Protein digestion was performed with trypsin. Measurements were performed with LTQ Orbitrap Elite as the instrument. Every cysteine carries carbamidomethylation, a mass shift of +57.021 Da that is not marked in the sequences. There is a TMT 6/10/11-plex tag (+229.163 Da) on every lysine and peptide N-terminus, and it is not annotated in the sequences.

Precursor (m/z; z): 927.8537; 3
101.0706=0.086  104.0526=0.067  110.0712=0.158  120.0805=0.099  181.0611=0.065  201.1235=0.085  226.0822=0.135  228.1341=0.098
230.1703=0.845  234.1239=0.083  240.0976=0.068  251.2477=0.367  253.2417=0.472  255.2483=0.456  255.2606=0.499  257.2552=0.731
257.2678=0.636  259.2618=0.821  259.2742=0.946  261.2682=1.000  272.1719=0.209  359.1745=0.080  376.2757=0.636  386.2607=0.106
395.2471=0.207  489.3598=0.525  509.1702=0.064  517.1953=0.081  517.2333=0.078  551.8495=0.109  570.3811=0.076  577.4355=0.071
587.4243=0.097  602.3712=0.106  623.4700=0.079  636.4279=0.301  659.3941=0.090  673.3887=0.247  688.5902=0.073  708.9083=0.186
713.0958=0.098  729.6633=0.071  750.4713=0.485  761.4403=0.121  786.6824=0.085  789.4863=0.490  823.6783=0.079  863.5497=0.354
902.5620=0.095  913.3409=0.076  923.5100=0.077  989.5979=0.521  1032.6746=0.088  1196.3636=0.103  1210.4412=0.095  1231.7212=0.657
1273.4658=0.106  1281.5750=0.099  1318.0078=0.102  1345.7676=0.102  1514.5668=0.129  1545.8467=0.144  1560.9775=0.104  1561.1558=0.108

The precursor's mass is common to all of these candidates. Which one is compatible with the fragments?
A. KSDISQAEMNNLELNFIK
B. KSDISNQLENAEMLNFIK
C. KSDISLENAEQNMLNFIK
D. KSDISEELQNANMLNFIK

C, KSDISLENAEQNMLNFIK. Ion types: b and y; matched: 10 for A, 11 for B, 16 for C and 10 for D.

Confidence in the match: firm, 99%
Ions assigned:
101.07	immonium Q
104.05	immonium M
120.08	immonium F
230.17	cleaved tag
359.17	int. NML
376.28	y1
395.25	b3++
489.36	y2
551.85	b6++
587.42	b1
636.43	y3
673.39	b8++
708.91	b9++
750.47	y4
789.49	b3
863.55	y5
902.56	b4
989.60	b5
1231.72	b7
1345.77	b8
1545.85	b10